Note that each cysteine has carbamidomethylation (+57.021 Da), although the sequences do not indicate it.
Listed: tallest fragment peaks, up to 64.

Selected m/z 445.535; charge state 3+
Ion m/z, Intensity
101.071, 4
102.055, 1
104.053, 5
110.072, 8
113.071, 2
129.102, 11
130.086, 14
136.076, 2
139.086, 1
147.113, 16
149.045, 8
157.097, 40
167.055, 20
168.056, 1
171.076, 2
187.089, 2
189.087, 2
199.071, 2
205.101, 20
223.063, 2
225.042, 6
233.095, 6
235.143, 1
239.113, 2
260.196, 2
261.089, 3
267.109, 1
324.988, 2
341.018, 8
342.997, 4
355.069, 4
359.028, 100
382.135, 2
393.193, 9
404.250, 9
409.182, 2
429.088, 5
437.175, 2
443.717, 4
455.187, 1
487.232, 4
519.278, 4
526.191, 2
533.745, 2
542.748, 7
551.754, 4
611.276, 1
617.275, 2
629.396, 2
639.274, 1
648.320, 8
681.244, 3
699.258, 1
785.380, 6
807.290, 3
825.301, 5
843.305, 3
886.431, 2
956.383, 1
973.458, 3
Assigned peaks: y1 +K (147.113), y2 +I (260.196), y4 +SG (404.250), y5 +D (519.278), y6 +E (648.320), y7 +H (785.380), y7^2 (393.193), y8 +T (886.431), y8^2 (443.717), y9 +S (973.458), y9^2 (487.232), y10^2 +E (551.754), y11^2 +M (617.275), b2 +TM (233.095), y1-18 (129.102), y1-17 (130.086), y10-18^2 (542.748), a2 (205.101), HED internal (382.135), ESTH internal (455.187), immonium E (102.055), immonium M (104.053), immonium H (110.072)
Peptide call: TMESTHEDSGIK, probability 0.99
Formula: C53H87N15O23S; Calculated mass: 1333.5820 Da; Matched intensity: 37%; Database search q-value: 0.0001; From protein: NTR domain-containing protein (DPMN_187031, A0A9D4DN93); Taxon: Dreissena polymorpha; Residues the ladder does not order: S9-G10

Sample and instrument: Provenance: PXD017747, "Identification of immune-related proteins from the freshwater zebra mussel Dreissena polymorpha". The sample was prepared from Dreissena polymorpha. Proteins were cut into peptides with trypsin. The instrument in this experiment was Q Exactive HF.